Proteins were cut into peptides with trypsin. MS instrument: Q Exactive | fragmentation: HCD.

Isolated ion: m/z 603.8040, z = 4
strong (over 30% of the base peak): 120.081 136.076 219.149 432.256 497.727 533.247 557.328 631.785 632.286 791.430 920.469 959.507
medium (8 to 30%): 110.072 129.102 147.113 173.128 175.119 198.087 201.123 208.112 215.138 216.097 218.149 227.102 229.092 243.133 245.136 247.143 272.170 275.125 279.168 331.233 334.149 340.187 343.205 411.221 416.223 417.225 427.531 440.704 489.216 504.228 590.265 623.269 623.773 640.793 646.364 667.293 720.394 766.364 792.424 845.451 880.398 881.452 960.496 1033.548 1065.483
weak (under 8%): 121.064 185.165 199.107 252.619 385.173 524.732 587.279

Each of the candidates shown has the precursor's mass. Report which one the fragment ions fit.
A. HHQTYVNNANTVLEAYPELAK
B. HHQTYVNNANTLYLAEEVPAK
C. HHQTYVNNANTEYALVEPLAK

A

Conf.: very high
Ion assignments:
136.076  Y immonium
557.328  y5
632.286  b11-NH3++
497.727  b8++
631.785  b11-H2O++
533.247  b9++
791.430  y7
920.469  y8
340.187  int PEL
227.102  int PE
1033.548  y9
110.072  H immonium
275.125  b2
720.394  y6
243.133  int LE
667.293  b5
766.364  b6
640.793  b11++
331.233  y3
504.228  b4
215.138  int LE-CO
129.102  y1-H2O
590.265  b10++
411.221  int PELA
440.704  b7++
216.097  int NT
218.149  y2
334.149  b5++
489.216  b8-NH3++
427.531  b11+++
201.123  y2-NH3
198.087  int NT-H2O
229.092  int NN
880.398  b7
147.113  y1
1065.483  b9
279.168  y5++
252.619  b4++
385.173  b3-H2O
524.732  b9-NH3++
199.107  int PE-CO